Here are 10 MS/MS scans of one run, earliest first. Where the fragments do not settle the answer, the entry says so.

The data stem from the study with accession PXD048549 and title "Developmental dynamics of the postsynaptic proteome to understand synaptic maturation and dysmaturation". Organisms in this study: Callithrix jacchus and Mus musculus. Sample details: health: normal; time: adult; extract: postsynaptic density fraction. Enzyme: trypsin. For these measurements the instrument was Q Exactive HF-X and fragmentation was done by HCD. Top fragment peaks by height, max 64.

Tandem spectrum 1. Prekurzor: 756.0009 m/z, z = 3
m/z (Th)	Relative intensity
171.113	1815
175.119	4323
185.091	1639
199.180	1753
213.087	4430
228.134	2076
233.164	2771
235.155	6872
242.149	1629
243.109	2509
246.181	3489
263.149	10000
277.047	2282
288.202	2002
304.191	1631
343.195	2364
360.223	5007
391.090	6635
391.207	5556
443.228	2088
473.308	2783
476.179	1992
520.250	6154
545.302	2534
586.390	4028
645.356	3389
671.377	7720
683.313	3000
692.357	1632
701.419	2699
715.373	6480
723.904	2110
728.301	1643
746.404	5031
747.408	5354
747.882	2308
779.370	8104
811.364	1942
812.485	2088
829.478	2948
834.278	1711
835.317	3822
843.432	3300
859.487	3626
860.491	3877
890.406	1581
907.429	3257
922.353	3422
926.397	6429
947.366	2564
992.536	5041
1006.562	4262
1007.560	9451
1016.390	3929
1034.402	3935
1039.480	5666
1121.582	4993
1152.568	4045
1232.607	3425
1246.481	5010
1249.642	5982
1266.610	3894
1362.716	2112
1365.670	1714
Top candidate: IFC(cm)C(cm)HGGLSPDLQSM(ox)EQIR
Reliability: 0.99
Other candidates: none
Theoretical neutral mass: 2264.9864 Da | Backbone bonds with an ion: 9 of 18
Assignments: 779.370 -> y6; 715.373 -> y6-CH4SO; 1246.481 -> b11; 175.119 -> y1; 1034.402 -> b9; 1016.390 -> b9-H2O; 1232.607 -> y10; 843.432 -> y7-CH4SO; 907.429 -> y7; 233.164 -> a2; 947.366 -> b8; 545.302 -> y4; 288.202 -> y2; 834.278 -> b7; 890.406 -> y7-NH3

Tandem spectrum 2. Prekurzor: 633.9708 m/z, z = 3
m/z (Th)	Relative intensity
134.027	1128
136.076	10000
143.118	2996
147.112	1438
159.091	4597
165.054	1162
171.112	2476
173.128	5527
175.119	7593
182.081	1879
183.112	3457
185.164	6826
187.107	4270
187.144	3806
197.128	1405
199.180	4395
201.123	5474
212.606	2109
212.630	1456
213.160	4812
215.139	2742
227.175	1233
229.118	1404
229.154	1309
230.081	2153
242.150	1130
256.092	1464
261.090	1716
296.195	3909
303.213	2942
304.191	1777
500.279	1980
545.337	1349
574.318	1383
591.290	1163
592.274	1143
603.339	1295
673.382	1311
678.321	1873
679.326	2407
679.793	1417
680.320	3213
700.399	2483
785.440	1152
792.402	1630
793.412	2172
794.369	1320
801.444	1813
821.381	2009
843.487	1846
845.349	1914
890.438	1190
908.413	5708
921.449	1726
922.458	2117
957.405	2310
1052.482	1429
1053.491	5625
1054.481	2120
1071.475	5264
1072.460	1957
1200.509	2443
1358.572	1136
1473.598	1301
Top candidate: VTLLDGTEYSC(cm)DLEKR
Reliability: 0.99
Other candidates: none
Theoretical neutral mass: 1898.8932 Da | Backbone bonds with an ion: 10 of 15
Assignments: 136.076 -> imm Y; 175.119 -> y1; 908.413 -> y7; 173.128 -> a2; 201.123 -> b2; 1071.475 -> y8; 296.195 -> b3-H2O; 183.112 -> b2-H2O; 303.213 -> y2; 1200.509 -> y9; 821.381 -> y6; 679.793 -> y11^2+; 545.337 -> y4; 1473.598 -> y12; 1358.572 -> y11

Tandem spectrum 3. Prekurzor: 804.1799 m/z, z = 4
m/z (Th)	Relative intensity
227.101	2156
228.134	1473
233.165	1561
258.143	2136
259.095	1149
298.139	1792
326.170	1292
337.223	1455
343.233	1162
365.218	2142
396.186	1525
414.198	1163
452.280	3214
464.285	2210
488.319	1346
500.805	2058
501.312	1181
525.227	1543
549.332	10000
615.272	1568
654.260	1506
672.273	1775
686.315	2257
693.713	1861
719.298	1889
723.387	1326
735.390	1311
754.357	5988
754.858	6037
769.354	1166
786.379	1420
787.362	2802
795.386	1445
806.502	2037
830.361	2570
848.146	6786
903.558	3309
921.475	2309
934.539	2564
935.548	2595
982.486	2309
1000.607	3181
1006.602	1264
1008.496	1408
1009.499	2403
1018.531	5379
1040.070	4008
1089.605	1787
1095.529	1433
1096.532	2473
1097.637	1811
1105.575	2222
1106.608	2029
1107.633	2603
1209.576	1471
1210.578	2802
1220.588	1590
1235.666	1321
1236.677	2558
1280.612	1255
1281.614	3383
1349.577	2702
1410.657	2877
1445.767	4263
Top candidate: GGLGEEEPGPLVGGGAGRPQMGLPPPPPALRPR
Reliability: 0.90
Other candidates: none
Theoretical neutral mass: 3212.6877 Da | Backbone bonds with an ion: 9 of 32
Assignments: 549.332 -> y10^2+; 848.146 -> y26^3+; 1040.070 -> y21^2+; 903.558 -> y8; 452.280 -> y8^2+; 1000.607 -> y9; 464.285 -> int PGPLV; 365.218 -> int PGPL; 500.805 -> y9^2+; 806.502 -> y7; 693.713 -> y21^3+; 1089.605 -> y22^2+; 672.273 -> b7; 525.227 -> b6-H2O; 396.186 -> b5-H2O; 228.134 -> b3; 414.198 -> b5

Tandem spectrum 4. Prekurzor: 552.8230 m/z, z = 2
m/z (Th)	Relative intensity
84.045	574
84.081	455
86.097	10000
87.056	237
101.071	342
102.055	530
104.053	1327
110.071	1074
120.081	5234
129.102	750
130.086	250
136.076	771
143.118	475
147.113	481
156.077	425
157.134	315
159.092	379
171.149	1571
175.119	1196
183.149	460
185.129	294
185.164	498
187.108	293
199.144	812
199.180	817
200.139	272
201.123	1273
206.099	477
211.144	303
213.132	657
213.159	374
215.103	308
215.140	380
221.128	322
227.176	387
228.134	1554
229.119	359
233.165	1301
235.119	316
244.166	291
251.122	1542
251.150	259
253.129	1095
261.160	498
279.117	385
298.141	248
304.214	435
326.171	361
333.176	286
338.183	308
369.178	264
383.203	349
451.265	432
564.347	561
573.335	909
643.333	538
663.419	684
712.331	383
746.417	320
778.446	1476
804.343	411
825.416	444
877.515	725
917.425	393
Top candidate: GGIVDVILYR
Reliability: 0.99
Other candidates: none
Theoretical neutral mass: 1103.6339 Da | Backbone bonds with an ion: 7 of 9
Assignments: 86.097 -> imm L/I; 228.134 -> b3; 778.446 -> y6; 175.119 -> y1; 136.076 -> imm Y; 877.515 -> y7; 663.419 -> y5; 564.347 -> y4; 451.265 -> y3; 338.183 -> y2; 200.139 -> a3; 87.056 -> a2

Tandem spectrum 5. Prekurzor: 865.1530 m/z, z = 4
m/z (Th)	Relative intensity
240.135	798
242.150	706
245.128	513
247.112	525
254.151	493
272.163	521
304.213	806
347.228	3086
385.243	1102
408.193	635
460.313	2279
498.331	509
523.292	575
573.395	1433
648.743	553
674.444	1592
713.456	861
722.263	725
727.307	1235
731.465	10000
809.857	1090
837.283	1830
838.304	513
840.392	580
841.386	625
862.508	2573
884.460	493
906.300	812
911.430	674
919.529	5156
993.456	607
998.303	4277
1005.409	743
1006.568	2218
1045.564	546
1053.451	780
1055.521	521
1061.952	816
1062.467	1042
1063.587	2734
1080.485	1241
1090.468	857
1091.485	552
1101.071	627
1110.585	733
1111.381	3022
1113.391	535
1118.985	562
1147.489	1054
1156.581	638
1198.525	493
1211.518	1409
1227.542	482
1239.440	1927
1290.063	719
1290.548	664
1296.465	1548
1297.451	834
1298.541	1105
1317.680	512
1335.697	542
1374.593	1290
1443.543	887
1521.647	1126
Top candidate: KESESC(cm)DC(cm)LQGFQLTHSLGGGTGSGMGTLLISK
Reliability: 0.99
Other candidates: none
Theoretical neutral mass: 3456.5847 Da | Backbone bonds with an ion: 21 of 32
Assignments: 731.465 -> y7; 919.529 -> y9; 998.303 -> b8; 347.228 -> y3; 1111.381 -> b9; 1063.587 -> y11; 862.508 -> y8; 460.313 -> y4; 1006.568 -> y10; 1239.440 -> b10; 837.283 -> b7; 674.444 -> y6; 1296.465 -> b11; 573.395 -> y5; 727.307 -> b19^3+; 1298.541 -> b25^2+; 385.243 -> int GTLL; 1147.489 -> b21^2+; 1443.543 -> b12; 713.456 -> y7-H2O; 1090.468 -> b19^2+; 1061.952 -> b18^2+; 240.135 -> b2-H2O; 1053.451 -> b18-NH3^2+; 1005.409 -> b17^2+; 722.263 -> b6; 242.150 -> int LQ; 1101.071 -> y23-H2O^2+; 523.292 -> y11-H2O^2+; 1118.985 -> b20^2+; 648.743 -> b11^2+; 1045.564 -> y11-H2O; 1335.697 -> y15; 272.163 -> int GTL; 1317.680 -> y15-H2O; 254.151 -> int GTL-H2O

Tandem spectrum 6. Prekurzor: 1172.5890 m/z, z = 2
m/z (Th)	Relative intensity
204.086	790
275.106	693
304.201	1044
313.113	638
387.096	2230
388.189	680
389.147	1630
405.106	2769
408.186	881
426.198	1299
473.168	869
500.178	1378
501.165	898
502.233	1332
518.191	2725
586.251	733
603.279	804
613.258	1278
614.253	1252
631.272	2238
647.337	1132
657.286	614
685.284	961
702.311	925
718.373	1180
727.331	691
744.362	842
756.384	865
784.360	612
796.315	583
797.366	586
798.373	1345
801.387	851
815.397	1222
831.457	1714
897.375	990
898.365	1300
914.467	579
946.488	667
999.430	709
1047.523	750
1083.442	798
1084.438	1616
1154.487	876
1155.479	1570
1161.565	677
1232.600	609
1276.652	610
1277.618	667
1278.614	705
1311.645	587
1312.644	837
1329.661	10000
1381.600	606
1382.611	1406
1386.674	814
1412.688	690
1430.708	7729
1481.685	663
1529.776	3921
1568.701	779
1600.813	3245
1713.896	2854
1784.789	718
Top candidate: ENC(cm)LILAVTPANTDLANSDALK
Reliability: 0.99
Other candidates: none
Theoretical neutral mass: 2343.1628 Da | Backbone bonds with an ion: 14 of 21
Assignments: 1329.661 -> y13; 1430.708 -> y14; 1529.776 -> y15; 1600.813 -> y16; 1713.896 -> y17; 405.106 -> b3; 518.191 -> b4; 631.272 -> b5; 387.096 -> b3-H2O; 831.457 -> y8; 389.147 -> int NC(cm)L; 500.178 -> b4-H2O; 798.373 -> b7-NH3; 502.233 -> int NC(cm)LI; 613.258 -> b5-H2O; 614.253 -> b5-NH3; 815.397 -> b7; 718.373 -> y7; 647.337 -> y6; 501.165 -> b4-NH3; 756.384 -> y15-H2O^2+; 744.362 -> b6; 1312.644 -> y13-NH3; 603.279 -> a5; 1047.523 -> y10; 275.106 -> int C(cm)L; 727.331 -> b6-NH3; 1412.688 -> y14-H2O; 388.189 -> int C(cm)LI; 1161.565 -> y11; 946.488 -> y9; 1232.600 -> y12; 1311.645 -> y13-H2O; 914.467 -> b8

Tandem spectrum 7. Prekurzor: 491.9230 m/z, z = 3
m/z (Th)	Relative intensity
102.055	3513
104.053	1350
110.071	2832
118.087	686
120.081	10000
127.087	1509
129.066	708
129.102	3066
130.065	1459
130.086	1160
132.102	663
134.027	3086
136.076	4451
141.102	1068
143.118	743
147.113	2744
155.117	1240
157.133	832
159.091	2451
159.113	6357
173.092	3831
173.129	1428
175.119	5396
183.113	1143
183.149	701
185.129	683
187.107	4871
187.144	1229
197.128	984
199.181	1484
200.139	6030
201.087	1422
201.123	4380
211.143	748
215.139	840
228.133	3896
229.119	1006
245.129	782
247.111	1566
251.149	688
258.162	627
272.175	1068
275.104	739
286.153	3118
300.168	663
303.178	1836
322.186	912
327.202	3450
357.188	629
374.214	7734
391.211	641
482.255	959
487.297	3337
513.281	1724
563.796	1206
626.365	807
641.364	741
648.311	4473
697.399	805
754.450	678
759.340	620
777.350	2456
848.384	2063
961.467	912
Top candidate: NIVWIAEC(cm)IAQR
Reliability: 0.99
Other candidates: none
Theoretical neutral mass: 1472.7446 Da | Backbone bonds with an ion: 10 of 11
Assignments: 374.214 -> y3; 200.139 -> a2; 175.119 -> y1; 648.311 -> y5; 228.133 -> b2; 102.055 -> imm E; 327.202 -> b3; 487.297 -> y4; 286.153 -> y2-NH3; 777.350 -> y6; 159.091 -> imm W; 848.384 -> y7; 303.178 -> y2; 513.281 -> b4; 961.467 -> y8; 626.365 -> b5; 697.399 -> b6; 357.188 -> y3-NH3; 759.340 -> y6-H2O

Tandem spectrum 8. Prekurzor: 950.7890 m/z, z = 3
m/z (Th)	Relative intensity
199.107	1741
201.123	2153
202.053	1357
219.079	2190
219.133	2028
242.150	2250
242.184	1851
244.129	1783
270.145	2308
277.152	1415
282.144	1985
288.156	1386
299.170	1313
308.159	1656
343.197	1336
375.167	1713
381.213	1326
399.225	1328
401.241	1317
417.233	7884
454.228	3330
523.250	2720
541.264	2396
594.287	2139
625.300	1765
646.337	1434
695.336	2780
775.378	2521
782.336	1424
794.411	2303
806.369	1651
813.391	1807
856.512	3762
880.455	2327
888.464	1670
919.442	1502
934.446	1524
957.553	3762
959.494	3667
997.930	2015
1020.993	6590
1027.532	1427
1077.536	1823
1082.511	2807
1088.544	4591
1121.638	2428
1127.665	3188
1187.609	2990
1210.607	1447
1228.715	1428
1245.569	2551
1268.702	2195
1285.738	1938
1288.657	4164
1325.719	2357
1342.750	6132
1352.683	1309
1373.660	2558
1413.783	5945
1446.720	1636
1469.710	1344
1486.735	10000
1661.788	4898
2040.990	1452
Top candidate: SSILLDVKPWDDETDMAKLEEC(cm)VR
Reliability: 0.60
Other candidates: none of these (0.40)
Assignments: 856.512 -> b8; 1373.660 -> y23-NH3^2+; 1121.638 -> b10-H2O; 270.145 -> b3-H2O; 997.930 -> y16^2+; 806.369 -> y6; 288.156 -> b3; 401.241 -> b4; 1352.683 -> b12-NH3

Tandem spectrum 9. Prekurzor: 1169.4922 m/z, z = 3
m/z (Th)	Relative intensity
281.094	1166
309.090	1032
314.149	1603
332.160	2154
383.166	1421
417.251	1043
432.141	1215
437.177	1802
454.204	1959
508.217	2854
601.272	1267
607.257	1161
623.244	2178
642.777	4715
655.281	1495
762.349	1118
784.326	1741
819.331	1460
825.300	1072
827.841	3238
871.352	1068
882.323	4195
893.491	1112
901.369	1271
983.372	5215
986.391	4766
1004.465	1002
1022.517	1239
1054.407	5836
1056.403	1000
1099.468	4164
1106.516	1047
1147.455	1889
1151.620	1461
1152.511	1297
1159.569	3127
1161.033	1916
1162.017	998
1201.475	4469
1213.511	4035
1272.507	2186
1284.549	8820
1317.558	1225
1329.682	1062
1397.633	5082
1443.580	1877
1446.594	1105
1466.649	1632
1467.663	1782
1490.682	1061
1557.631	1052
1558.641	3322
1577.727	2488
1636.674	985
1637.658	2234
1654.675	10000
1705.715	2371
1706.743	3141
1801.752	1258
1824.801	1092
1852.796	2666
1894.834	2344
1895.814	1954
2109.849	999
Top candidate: (pyro)-QTFTGHESDINAIC(cm)FFPNGNAFATGSDDATC(cm)R
Reliability: 0.99
Other candidates: none
Theoretical neutral mass: 3505.4463 Da | Backbone bonds with an ion: 22 of 31
Assignments: 1654.675 -> y16; 1284.549 -> b12; 1054.407 -> y10; 983.372 -> y9; 1397.633 -> b13; 986.391 -> b9; 642.777 -> b12^2+; 1201.475 -> y11; 882.323 -> y8; 1099.468 -> b10; 1213.511 -> b11; 1558.641 -> b14; 827.841 -> y16^2+; 508.217 -> y4; 1852.796 -> b16; 1705.715 -> b15; 1637.658 -> y16-NH3; 1272.507 -> y12; 623.244 -> y5; 332.160 -> a3; 454.204 -> int PNGNA; 1443.580 -> y14; 437.177 -> y3; 784.326 -> b7; 655.281 -> b6; 819.331 -> y16-NH3^2+; 383.166 -> int PNGN; 901.369 -> y17^2+; 601.272 -> int PNGNAF; 1801.752 -> y17; 281.094 -> int C(cm)F-CO; 607.257 -> b11^2+; 825.300 -> y7; 871.352 -> b8; 1557.631 -> y15; 309.090 -> int C(cm)F; 2109.849 -> y19; 1636.674 -> y16-H2O

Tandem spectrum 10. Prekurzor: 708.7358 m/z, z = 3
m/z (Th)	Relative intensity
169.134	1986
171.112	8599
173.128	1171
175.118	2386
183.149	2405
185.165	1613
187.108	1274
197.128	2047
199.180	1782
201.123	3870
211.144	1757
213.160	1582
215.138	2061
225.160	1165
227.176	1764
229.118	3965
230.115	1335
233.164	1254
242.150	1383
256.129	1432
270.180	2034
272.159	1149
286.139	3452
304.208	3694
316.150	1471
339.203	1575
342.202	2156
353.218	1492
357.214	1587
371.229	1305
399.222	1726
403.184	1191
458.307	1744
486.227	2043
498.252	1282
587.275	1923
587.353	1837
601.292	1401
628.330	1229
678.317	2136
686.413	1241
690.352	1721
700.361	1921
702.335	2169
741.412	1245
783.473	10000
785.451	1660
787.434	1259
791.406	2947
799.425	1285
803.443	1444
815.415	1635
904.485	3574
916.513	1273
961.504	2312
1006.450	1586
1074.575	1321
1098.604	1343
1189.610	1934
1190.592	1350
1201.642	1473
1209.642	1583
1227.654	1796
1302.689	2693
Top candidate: GIVSLSDILQALVLTGGEKNP
Reliability: 0.90
Other candidates: none
Theoretical neutral mass: 2123.1838 Da | Backbone bonds with an ion: 9 of 20
Assignments: 171.112 -> b2; 702.335 -> y7; 270.180 -> b3; 785.451 -> b8; 815.415 -> y8; 357.214 -> b4; 1209.642 -> y12-NH3; 339.203 -> b4-H2O; 601.292 -> y6; 1098.604 -> y11; 230.115 -> y2